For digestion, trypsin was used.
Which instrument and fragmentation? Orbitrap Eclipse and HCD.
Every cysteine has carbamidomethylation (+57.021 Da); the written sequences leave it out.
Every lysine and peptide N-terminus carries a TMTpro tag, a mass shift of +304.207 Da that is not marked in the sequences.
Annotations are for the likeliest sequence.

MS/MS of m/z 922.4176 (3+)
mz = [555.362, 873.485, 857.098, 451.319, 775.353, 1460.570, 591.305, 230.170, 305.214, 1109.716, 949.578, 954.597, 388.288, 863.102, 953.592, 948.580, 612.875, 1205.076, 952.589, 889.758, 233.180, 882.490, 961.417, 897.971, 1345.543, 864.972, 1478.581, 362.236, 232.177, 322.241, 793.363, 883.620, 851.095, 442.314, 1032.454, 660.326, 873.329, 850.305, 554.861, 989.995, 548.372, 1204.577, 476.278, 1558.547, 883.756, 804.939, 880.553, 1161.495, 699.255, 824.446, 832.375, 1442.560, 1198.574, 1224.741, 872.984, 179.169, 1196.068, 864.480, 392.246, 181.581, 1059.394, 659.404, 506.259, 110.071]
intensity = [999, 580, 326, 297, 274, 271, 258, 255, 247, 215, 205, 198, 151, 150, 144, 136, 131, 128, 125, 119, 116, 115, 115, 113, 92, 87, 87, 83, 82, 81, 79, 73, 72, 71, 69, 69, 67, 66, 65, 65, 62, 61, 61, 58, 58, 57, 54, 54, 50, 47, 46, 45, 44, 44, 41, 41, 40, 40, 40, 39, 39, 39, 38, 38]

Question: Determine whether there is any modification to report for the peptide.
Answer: Yes. What should be reported: phosphorylation on S4 and phosphorylation on S10.

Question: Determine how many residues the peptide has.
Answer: Residues: 16.

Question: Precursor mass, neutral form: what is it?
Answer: Subtract 1.00728 from the m/z and multiply the result by 3: 2764.231 Da.

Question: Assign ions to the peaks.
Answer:
451.319 → y1 +K
883.620 → y2 +K
442.314 → y2^2
1109.716 → y4 +PE
555.362 → y4^2
1224.741 → y5 +D
612.875 → y5^2
362.236 → b1 +G
476.278 → b2 +N
591.305 → b3 +D
873.329 → b5 +S(ph)D
1059.394 → b7 +GE
804.939 → y9-H3PO4^2
897.971 → y11-H3PO4^2
660.326 → b4-H3PO4
775.353 → b5-H3PO4
832.375 → b6-H3PO4
961.417 → b7-H3PO4
1032.454 → b8-H3PO4
1161.495 → b9-H3PO4
1558.547 → b12-H3PO4
889.758 → precursor-H3PO4^3
659.404 → int PEK
305.214 → intact tag

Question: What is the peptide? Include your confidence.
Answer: GNDS(ph)DGEAES(ph)DDPEKK
Confidence in the match: 0.99